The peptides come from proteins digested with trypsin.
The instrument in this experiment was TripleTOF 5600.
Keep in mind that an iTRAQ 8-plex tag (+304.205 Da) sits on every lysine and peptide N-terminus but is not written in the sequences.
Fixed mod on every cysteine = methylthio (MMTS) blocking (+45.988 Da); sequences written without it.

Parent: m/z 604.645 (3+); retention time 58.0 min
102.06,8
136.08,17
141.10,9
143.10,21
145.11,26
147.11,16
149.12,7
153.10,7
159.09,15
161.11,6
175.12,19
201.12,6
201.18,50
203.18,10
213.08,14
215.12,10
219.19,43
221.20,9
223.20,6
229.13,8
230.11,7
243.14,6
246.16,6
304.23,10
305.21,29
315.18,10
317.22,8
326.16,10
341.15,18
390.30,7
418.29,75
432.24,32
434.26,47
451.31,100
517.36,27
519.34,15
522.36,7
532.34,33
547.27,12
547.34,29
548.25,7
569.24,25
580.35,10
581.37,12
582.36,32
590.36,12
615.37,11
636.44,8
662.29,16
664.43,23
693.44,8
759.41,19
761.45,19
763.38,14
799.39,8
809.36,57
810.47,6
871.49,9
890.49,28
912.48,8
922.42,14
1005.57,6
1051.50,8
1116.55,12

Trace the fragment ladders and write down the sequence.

With m/z 604.645 and charge 3+, the precursor has a neutral mass of 1810.913 Da.

y ladder from the C-terminus, baseline water + proton = 19.018:
y1 175.12: +156.10 = R
y2 246.16: +71.04 = A
y3 432.24: +186.08 = W
y4 547.27: +115.03 = D
y5 662.29: +115.02 = D
y6 809.36: +147.07 = F
y8 1051.50: +242.14 = a gap, perhaps E + L/I
From the last y ion to the whole peptide (MH+): 760.42 = a gap, left open

Start at 1.007 (a proton) and follow the b series from the N-terminus:
b1 418.29: +417.28 = L/I with the terminal +304.21
b2 532.34: +114.05 = N
b4 761.45: +229.11 = a gap, perhaps Q + T
b5 890.49: +129.04 = E

Across the two ladders, b 890.49 to the complement of y 809.36: 113.08 = L/I

Combined: LN[229.11]ELFDDWAR. These steps give only the mass of each gap. Read L as L or I.

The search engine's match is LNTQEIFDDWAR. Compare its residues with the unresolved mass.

Gap 229.11 -> TQ (229.106)
Peptide mass: 1810.916 Da (calculated).

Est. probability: 99%
Fragment annotation: 102.06 = immonium E, 159.09 = immonium W, 175.12 = y1+, 229.13 = y2-NH3+, 246.16 = y2+, 390.30 = a1+, 418.29 = b1+, 432.24 = y3+, 532.34 = b2+, 547.27 = y4+, 615.37 = b3-H2O+, 662.29 = y5+, 761.45 = b4+, 809.36 = y6+, 890.49 = b5+, 1051.50 = y8+